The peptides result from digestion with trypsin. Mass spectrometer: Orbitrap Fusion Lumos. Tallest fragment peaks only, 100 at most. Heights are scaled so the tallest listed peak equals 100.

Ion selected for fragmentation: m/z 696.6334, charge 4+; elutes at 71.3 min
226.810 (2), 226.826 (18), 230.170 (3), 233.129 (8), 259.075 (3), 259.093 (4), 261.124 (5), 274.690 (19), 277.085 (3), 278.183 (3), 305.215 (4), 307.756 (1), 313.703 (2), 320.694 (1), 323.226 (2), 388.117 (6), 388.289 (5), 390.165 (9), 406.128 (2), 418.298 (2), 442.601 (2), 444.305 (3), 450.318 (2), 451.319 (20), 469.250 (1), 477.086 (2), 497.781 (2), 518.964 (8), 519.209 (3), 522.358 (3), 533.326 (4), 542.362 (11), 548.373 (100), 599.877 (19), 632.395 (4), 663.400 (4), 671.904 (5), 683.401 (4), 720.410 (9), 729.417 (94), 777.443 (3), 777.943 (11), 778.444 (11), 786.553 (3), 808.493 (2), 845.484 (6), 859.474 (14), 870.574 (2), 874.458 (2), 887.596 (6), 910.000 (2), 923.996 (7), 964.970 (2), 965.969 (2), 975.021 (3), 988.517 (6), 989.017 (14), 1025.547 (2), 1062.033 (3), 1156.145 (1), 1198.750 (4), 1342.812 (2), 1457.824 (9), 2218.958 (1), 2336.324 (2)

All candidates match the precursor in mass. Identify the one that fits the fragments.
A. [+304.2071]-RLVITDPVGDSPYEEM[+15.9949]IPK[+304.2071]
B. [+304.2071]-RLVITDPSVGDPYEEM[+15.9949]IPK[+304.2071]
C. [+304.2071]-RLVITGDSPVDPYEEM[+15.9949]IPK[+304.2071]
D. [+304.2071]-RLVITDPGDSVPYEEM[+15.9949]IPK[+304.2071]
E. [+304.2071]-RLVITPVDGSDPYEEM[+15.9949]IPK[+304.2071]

It's E: [+304.2071]-RLVITPVDGSDPYEEM[+15.9949]IPK[+304.2071].

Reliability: 99%
What each peak is:
451.319: y1
548.373: y2
274.690: y2^2
808.493: y4
786.553: b4
887.596: b5
444.305: b5^2
542.362: b7^2
1198.750: b8
599.877: b8^2
1342.812: b10
671.904: b10^2
1457.824: b11
729.417: b11^2
777.943: b12^2
859.474: b13^2
923.996: b14^2
988.517: b15^2
1062.033: b16^2
870.574: b5-NH3
720.410: b11-H2O^2
233.129: internal PY-CO
259.075: internal EM[+15.9949]-H2O
259.093: internal EE
261.124: internal PY
277.085: internal EM[+15.9949]
388.117: internal EEM[+15.9949]-H2O
390.165: internal PYE
406.128: internal EEM[+15.9949]
519.209: internal PYEE
305.215: tag ion
778.444: b12^2 M+1
989.017: b15^2 M+1